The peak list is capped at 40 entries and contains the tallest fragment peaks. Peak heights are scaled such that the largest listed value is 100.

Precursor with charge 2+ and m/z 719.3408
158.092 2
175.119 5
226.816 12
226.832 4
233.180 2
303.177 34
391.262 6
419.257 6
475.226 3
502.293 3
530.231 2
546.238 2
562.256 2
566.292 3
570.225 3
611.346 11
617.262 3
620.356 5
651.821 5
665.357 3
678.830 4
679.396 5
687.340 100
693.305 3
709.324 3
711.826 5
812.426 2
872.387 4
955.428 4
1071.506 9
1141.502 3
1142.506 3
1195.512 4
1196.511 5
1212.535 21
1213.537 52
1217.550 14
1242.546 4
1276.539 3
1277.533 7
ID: [TMTpro]-NM[Oxidation]YFSGDGAR
Posterior probability: 99%
Modified residues: a TMTpro tag on the N-terminus and oxidation on M2
Formula: C55[13C]7H93N15[15N]2O20S
Calculated monoisotopic mass: 1436.6679 Da
Precursor mass error: -0.6 ppm
Explained intensity: 51%
Cleavages seen: 7 of 9
Precursor neutral mass: 1436.667 Da
Fragment matches: [(158.09, "y_1-NH3"), (175.12, "y_1"), (303.18, "y_3"), (391.26, "a_1"), (419.26, "b_1"), (475.23, "y_5"), (502.29, "b_2-CH4SO"), (562.26, "y_6"), (566.29, "b_2"), (665.36, "b_3-CH4SO"), (687.34, "p-CH4SO^2+"), (709.32, "y_7"), (812.43, "b_4-CH4SO"), (872.39, "y_8"), (955.43, "y_9-CH4SO"), (1071.51, "b_7-CH4SO")]

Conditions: Digest: trypsin. The spectra were recorded on Orbitrap Fusion Lumos.